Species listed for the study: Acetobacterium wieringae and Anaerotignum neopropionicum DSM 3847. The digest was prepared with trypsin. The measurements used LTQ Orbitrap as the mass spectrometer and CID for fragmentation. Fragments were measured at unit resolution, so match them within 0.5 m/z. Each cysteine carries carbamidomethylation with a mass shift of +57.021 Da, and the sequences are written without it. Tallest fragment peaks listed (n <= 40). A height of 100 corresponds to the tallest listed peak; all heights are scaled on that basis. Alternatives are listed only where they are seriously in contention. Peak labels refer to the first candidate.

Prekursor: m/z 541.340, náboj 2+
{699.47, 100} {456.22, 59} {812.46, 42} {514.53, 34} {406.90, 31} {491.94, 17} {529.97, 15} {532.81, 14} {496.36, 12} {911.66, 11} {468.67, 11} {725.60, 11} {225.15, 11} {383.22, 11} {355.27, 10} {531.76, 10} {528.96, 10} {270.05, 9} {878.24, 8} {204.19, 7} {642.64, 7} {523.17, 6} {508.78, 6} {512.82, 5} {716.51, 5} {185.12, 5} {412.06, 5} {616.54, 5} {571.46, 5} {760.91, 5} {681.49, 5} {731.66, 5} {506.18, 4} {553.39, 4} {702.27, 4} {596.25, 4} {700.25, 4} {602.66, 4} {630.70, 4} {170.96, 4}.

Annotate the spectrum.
{"170.96": "b2", "204.19": "y2", "270.05": "b3", "355.27": "a4", "383.22": "b4", "406.90": "y8 2+", "456.22": "y9 2+", "468.67": "b10 2+", "491.94": "y10 2+", "496.36": "y5-H2O", "514.53": "y5", "642.64": "y6", "681.49": "y7-H2O", "699.47": "y7", "812.46": "y8", "911.66": "y9"}

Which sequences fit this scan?
#1 VAVIGKPNVGK, probability 99%

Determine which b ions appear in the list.
b2, b3, b4 and b10.

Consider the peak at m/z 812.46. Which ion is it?
The signal at m/z 812.46 corresponds to y8, namely the last 8 residues (IGKPNVGK), charge 1+.

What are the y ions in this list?
y2, y5, y6, y7, y8, y9 and y10.